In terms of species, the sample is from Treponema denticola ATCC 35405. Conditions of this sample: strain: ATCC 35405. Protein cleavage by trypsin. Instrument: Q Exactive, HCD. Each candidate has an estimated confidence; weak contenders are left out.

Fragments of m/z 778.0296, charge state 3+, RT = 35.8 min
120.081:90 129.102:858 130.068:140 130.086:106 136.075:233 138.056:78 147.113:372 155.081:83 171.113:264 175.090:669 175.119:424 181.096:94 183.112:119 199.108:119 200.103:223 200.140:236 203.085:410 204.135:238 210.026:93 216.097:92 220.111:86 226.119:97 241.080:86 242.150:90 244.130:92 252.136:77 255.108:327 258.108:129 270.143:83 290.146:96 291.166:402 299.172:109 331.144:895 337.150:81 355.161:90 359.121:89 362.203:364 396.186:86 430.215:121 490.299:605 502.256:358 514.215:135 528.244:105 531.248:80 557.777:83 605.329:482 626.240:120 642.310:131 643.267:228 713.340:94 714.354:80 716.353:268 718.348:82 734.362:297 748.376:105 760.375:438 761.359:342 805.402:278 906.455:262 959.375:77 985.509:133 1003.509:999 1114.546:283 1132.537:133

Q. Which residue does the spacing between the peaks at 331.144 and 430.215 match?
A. The match is valine (V): gap 99.071, residue mass 99.068.

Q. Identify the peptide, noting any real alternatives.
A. {"MAQVDDQGNLQEPTAEDKASGK": "99%"}

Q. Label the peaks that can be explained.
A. y1 = 147.113, y2 = 204.135, y3 = 291.166, y4 = 362.203, y5 = 490.299, y6 = 605.329, y7 = 734.362, y8 = 805.402, y9 = 906.455, y10 = 1003.509, y10^2 = 502.256, y11 = 1132.537, b2 = 203.085, b3 = 331.144, b4 = 430.215, b9 = 959.375, y1-H2O = 129.102, y1-NH3 = 130.086, y7-H2O = 716.353, y10-H2O = 985.509, y11-H2O = 1114.546, y11-H2O^2 = 557.777, a2 = 175.090, internal-PT-CO = 171.113, internal-PT-H2O = 181.096, internal-PT = 199.108, internal-AQ = 200.103, internal-KA = 200.140, internal-ASG = 216.097, internal-LQ = 242.150, internal-DK = 244.130, internal-PTA-H2O = 252.136, internal-QE = 258.108, internal-PTA = 270.143, internal-AQV = 299.172, internal-QEP-H2O = 337.150, internal-QEP = 355.161, internal-DDQ = 359.121, internal-PTAED = 514.215, internal-PTAEDK = 642.310

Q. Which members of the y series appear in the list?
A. y1, y2, y3, y4, y5, y6, y7, y8, y9, y10 and y11.